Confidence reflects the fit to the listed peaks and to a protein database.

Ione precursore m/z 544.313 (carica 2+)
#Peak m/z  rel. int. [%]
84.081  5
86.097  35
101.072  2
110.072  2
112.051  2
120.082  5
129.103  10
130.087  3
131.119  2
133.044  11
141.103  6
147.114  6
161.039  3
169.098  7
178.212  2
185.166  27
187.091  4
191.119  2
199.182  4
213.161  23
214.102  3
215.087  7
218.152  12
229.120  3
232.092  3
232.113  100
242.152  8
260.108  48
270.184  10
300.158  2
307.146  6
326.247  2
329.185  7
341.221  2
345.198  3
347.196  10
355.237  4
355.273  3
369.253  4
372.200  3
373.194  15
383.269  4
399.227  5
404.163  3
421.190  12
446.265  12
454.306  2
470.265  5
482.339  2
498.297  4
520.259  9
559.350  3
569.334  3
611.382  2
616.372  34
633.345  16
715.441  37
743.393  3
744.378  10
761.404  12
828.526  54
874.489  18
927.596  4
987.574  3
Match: C(cam)VIVGIVEAK, 99%
Formula: C48H86N12O14S
Calculated monoisotopic mass: 1086.6107 Da
Matched intensity: 73%
Bonds covered: 9 of 9
Order taken from the database: none
Ion assignments: 84.081: imm K-NH3, 86.097: imm L/I, 129.103: y1-H2O, 130.087: y1-NH3, 133.044: a1, 147.114: y1, 185.166: internal VI-CO, 213.161: internal VI, 218.152: y2, 229.120: internal VE, 232.113: a2, 260.108: b2, 270.184: internal IVG, 300.158: internal VEA, 329.185: y3-H2O, 345.198: a3, 347.196: y3, 369.253: internal VIVG, 373.194: b3, 383.269: internal IVGI, 399.227: internal GIVE, 446.265: y4, 559.350: y5, 616.372: y6, 715.441: y7, 828.526: y8, 927.596: y9

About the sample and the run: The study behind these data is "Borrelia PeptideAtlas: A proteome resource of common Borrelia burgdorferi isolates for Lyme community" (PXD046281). Organism: Borreliella burgdorferi.